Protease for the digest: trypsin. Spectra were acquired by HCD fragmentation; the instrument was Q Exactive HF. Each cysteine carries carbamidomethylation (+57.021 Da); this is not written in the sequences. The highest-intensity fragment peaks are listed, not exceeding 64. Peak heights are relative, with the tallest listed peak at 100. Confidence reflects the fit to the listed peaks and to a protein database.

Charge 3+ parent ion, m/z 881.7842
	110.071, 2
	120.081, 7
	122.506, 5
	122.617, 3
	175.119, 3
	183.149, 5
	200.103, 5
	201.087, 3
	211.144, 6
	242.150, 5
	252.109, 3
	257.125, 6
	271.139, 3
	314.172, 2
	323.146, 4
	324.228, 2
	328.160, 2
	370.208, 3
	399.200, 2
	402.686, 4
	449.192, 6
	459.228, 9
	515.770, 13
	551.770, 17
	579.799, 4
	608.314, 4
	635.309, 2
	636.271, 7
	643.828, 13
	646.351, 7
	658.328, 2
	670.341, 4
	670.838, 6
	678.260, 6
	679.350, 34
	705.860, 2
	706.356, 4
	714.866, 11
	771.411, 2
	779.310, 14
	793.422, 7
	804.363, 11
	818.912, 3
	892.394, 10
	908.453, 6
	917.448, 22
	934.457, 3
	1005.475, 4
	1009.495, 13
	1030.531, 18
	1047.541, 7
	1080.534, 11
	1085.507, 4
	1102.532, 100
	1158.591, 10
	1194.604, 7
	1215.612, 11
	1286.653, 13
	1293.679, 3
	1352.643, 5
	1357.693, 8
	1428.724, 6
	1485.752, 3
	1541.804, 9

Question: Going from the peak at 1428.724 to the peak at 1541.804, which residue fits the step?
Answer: With a residue mass of 113.084, leucine or isoleucine (L/I) matches the gap of 113.080.

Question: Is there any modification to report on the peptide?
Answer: The answer is no.

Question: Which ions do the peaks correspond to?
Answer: y9 at 1102.532 | b13++ at 679.350 | b9 at 917.448 | b10 at 1030.531 | y9++ at 551.770 | y6 at 779.310 | b10++ at 515.770 | b12 at 1286.653 | b12++ at 643.828 | b14++ at 714.866 | y10 at 1215.612 | b8 at 804.363 | b11 at 1158.591 | y7 at 892.394 | b9++ at 459.228 | b15 at 1541.804 | b13 at 1357.693 | b6 at 636.271 | internal QQ at 257.125 | b13-NH3++ at 670.838 | y5 at 678.260 | internal LP at 211.144 | b14 at 1428.724 | y3 at 449.192 | internal LQ at 242.150 | internal LP-CO at 183.149 | internal QA at 200.103 | b8++ at 402.686 | y10++ at 608.314 | y9-NH3 at 1085.507 | b14-NH3++ at 706.356 | b13-H2O++ at 670.341 | y8 at 1005.475 | b3 at 323.146 | b11++ at 579.799 | internal QAA at 271.139 | internal LQQ at 370.208 | b2 at 252.109 | y13 at 1485.752 | y1 at 175.119 | b14-H2O++ at 705.860 | imm H at 110.071 | b12-NH3++ at 635.309 | internal LPL at 324.228 | internal QQA at 328.160 | b15++ at 771.411 | internal QQAA at 399.200

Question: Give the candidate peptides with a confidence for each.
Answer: HNAPDTPALLQQAALPLLTNDNCR
Certainty: very strong

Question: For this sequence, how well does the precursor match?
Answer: Calculated m/z 881.7818 implies an error of +2.8 ppm.